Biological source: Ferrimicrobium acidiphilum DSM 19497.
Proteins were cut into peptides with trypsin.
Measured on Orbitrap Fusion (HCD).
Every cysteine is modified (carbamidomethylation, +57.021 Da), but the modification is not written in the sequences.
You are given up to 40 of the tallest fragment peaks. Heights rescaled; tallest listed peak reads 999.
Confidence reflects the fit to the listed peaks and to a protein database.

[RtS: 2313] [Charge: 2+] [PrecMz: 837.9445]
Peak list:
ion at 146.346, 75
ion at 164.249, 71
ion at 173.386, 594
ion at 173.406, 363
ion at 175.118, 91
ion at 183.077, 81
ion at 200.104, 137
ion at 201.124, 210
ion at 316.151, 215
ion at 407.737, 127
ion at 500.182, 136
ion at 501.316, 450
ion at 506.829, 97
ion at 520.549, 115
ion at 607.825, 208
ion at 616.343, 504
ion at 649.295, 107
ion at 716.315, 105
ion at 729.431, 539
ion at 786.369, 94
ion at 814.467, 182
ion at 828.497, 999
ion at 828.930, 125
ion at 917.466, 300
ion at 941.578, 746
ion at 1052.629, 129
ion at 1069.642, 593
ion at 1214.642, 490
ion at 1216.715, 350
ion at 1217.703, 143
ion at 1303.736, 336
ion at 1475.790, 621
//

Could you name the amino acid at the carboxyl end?
Residue: arginine (R).

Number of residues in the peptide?
Residue count: 16.

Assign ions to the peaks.
828.50 y8, 941.58 y9, 1475.79 y14, 1069.64 y10, 729.43 y7, 616.34 y6, 501.32 y5, 1216.72 y11, 1303.74 y12, 200.10 b2, 175.12 y1, 183.08 b2-NH3

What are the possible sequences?
  AQGDSFQIVIDGGLVR: almost certain